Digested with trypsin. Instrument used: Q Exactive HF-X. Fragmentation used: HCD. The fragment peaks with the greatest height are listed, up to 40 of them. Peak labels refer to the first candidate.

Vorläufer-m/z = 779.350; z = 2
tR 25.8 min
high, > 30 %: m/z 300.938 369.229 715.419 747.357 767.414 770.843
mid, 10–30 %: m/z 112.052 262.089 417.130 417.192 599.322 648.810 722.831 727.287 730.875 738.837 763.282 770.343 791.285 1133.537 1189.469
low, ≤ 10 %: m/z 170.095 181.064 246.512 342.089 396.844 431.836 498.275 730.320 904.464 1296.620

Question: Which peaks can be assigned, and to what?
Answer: 262.089 b2+; 369.229 y3+; 498.275 y4+; 599.322 y5+; 648.810 y11++; 727.287 b6-CH4SO+; 767.414 y7+; 770.343 parent-H2O++; 770.843 parent-NH3++; 791.285 b6+; 904.464 y8+; 1133.537 y10+; 1189.469 b10+; 1296.620 y11+

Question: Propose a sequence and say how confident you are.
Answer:
- NM[Oxidation]YDNHPATEPPR [0.99]

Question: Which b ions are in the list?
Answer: b2, b6 and b10.

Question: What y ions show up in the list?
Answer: y3, y4, y5, y7, y8, y10 and y11.

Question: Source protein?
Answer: Penicillin-binding protein (KII88_04440, A0AB35FZD1, Leuconostoc gelidum), residues 15 to 27; the same sequence is also encoded elsewhere (other genes: 2).

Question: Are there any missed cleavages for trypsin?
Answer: Count: 0.